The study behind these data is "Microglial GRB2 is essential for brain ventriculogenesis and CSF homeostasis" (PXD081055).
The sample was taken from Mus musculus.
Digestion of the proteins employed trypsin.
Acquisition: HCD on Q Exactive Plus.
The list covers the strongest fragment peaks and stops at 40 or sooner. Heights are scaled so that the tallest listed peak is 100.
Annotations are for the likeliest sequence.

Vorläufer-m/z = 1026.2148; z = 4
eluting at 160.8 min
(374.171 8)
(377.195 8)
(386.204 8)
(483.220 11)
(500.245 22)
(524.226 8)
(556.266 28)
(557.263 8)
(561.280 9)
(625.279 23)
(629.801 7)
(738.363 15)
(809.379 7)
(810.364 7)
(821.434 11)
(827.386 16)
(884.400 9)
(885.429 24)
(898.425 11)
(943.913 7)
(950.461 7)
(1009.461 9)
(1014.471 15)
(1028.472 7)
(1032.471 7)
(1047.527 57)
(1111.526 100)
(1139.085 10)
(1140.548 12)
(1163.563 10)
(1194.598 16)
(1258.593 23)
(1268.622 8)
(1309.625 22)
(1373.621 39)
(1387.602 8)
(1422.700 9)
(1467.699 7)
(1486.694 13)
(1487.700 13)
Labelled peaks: 377.195 y3 +MAR, 524.226 y4 +M(+15.99), 625.279 y5 +T, 738.363 y6 +L, 885.429 y7 +F, 1014.471 y8 +E, 1111.526 y9 +P, 556.266 y9++, 1258.593 y10 +F, 629.801 y10++, 1373.621 y11 +D, 1486.694 y12 +I, 386.204 b4, 500.245 b5 +N, 827.386 b8 +PTE, 898.425 b9 +A, 1140.548 b11 +EL, 561.280 y5-CH4SO, 821.434 y7-CH4SO, 1047.527 y9-CH4SO, 1194.598 y10-CH4SO, 1309.625 y11-CH4SO, 1422.700 y12-CH4SO, 483.220 b5-NH3, 809.379 b8-H2O, 810.364 b8-NH3, 1009.461 b10-H2O, 374.171 int. FPE, 1487.700 y12 13C
Candidates, best first:
#1 SLGQNPTEAELQDM(+15.99)INEVDADGNGTIDFPEFLTM(+15.99)MAR [fairly high]
#2 SLGQNPTEAELQDM(+15.99)INEVDADGNGTIDFPEFLTMM(+15.99)AR [very low]
Positional isomers that this scan does not fully resolve.
Molecular formula: C172H269N45O65S3
Bond coverage: 15 of 36
Measured neutral mass: 4100.830 Da